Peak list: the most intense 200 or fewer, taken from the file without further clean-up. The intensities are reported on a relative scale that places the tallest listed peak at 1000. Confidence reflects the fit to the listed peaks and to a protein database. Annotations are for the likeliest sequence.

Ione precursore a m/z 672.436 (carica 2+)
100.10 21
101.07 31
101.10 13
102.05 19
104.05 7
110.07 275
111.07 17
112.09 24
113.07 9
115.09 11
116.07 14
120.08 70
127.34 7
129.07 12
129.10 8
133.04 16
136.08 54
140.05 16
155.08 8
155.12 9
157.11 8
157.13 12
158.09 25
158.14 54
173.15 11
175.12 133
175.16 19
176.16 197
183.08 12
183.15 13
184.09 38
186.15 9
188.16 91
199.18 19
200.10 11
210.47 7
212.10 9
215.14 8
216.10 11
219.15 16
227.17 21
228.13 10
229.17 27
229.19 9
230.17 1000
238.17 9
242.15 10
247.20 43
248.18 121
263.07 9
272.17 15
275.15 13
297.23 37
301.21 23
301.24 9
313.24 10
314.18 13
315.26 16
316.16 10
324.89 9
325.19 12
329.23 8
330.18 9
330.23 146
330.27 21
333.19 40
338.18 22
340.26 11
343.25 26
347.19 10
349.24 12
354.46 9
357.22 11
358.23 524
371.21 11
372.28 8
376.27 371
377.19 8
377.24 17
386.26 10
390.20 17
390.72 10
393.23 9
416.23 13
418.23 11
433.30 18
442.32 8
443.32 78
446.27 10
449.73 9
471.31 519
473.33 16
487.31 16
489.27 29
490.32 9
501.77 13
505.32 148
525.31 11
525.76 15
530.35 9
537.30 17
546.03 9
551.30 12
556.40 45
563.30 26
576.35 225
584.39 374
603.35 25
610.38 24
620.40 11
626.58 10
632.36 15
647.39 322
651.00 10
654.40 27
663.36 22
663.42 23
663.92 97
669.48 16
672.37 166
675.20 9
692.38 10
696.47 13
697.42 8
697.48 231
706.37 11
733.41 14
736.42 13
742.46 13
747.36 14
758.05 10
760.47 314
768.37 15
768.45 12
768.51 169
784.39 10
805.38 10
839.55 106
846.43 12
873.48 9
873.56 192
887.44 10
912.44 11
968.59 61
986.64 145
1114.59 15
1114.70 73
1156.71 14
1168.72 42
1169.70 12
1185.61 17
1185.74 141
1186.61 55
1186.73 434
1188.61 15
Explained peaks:
| m/z | ion |
|---|---|
| 376.27 | y1 +K(tmt) |
| 505.32 | y2 +E |
| 576.35 | y3 +A |
| 647.39 | y4 +A |
| 760.47 | y5 +L |
| 873.56 | y6 +I |
| 986.64 | y7 +L |
| 358.23 | b1 +(tmt)-Q |
| 471.31 | b2 +L |
| 584.39 | b3 +I |
| 697.48 | b4 +L |
| 768.51 | b5 +A |
| 839.55 | b6 +A |
| 968.59 | b7 +E |
| 487.31 | y2-H2O |
| 742.46 | y5-H2O |
| 330.23 | a1 |
| 443.32 | a2 |
| 556.40 | a3 |
| 669.48 | a4 |
| 663.42 | prec-H2O^2+ |
| 663.92 | prec-NH3^2+ |
| 199.18 | int. LI-CO |
| 227.17 | int. LI |
| 340.26 | int. LIL |
| 101.07 | imm Q |
| 102.05 | imm E |
| 230.17 | cleaved tag |
Sequence: (tmt)-QLILAAEK(tmt) (prob. 99%)
Molecular formula: C56[13C]8H112N12[15N]2O16 | Calculated monoisotopic mass: 1342.8590 Da | Share of listed intensity explained: 60% | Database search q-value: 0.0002 | Protein match: PH domain-containing protein (NEMVEDRAFT_v1g208676, A7S939) | Position in protein: 139-146 | Taxon: Nematostella vectensis | Measured neutral mass: 1342.857 Da | Order taken from the database: none

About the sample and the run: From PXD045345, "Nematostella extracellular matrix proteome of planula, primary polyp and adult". Source organism: Nematostella vectensis. Sample details: material: decellularized mesoglea (extracellular matrix). Digested with trypsin. The measurements were made on Q Exactive.